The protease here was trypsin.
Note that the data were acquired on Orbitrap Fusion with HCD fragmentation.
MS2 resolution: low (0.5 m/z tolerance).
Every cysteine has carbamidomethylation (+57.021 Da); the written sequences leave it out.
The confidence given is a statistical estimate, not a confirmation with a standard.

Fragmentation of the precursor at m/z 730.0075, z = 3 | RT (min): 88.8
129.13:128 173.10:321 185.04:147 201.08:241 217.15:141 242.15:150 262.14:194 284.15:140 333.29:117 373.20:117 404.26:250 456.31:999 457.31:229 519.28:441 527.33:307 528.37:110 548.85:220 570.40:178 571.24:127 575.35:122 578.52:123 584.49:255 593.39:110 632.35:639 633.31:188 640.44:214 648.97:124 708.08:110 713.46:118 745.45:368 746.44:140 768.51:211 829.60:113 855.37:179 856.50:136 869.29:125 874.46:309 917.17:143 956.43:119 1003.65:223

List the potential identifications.
SLCEHDLTGTAEEILDAADK
Conf.: 0.99

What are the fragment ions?
  129.13 y1-H2O
  173.10 a2
  201.08 b2
  262.14 y2
  333.29 y3
  373.20 y7^2+
  404.26 y4
  519.28 y5
  548.85 b10-H2O^2+
  584.49 b11-H2O^2+
  593.39 b11^2+
  632.35 y6
  633.31 y6 isotope
  648.97 b12-H2O^2+
  713.46 b13-H2O^2+
  745.45 y7
  746.44 y7 isotope
  855.37 b7
  874.46 y8
  956.43 b8
  1003.65 y9

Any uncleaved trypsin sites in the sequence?
None.